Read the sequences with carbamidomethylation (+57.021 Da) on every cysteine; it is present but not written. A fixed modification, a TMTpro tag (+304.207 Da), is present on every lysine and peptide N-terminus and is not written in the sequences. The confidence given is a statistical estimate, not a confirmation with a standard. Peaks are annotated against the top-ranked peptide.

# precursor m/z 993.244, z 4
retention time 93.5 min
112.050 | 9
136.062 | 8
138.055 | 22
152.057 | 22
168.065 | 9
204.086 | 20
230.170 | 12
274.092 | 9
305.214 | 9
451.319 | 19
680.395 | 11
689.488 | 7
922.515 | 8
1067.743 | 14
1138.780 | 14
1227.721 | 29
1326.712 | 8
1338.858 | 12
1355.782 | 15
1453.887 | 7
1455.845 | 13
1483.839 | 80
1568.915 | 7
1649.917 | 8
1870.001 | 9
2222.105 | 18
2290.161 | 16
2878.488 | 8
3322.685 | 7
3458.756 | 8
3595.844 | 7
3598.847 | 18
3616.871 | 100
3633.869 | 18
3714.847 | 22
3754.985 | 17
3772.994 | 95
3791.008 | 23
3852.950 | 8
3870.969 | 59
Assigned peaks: 451.319: y1; 1067.743: y4; 1138.780: y5; 1338.858: y7; 1453.887: y8; 1568.915: y9; 1870.001: y12; 680.395: b3; 1227.721: b5; 1355.782: b6; 1483.839: b7; 1649.917: b9-H3PO4; 1455.845: a7; 305.214: cleaved tag
Rank 1: FIDKDQQPS(+79.97)GS(+79.97)EGEDDDAEAALKK
Reliability: 0.99
PTMs: phosphorylation on S9 and phosphorylation on S11
Molecular formula: C140[13C]28H271N33[15N]8O63P2
Calculated mass: 3968.9440 Da
Bond coverage: 11 of 23
Measured neutral mass: 3968.947 Da
Order not shown by the fragments: F1-D3, K4-D5, P8-E12, G13-D15, A18-E19, A21-K23

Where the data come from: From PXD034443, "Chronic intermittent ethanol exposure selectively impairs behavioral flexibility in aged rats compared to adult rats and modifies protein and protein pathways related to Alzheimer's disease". The sample analysed here came from Rattus norvegicus. Cleavage enzyme: trypsin. Mass spectrometer used: Q Exactive HF.